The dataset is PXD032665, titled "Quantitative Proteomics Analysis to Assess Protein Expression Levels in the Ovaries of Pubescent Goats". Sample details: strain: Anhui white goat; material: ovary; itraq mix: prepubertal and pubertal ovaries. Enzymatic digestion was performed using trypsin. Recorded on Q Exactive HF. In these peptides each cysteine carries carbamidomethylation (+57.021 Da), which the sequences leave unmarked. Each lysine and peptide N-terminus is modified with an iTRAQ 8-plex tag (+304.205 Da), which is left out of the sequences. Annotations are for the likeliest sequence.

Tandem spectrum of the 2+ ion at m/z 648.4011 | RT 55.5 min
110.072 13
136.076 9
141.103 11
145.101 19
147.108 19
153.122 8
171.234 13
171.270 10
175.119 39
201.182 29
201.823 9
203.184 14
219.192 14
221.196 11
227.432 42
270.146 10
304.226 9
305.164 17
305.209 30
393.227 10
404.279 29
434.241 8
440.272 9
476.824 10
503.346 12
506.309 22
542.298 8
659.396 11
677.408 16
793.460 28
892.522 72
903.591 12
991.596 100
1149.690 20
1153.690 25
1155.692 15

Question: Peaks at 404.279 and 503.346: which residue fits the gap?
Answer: They sit 99.067 apart, and that matches valine (V) (residue mass 99.068).

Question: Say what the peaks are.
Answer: [(892.52, "y8"), (175.12, "y1"), (404.28, "b1"), (793.46, "y7"), (506.31, "y4"), (305.16, "y2-NH3"), (677.41, "b4"), (903.59, "b6"), (503.35, "b2"), (659.40, "b4-H2O"), (393.23, "y3")]

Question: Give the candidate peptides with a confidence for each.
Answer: {"VVSSILAFR": "high, 99%"}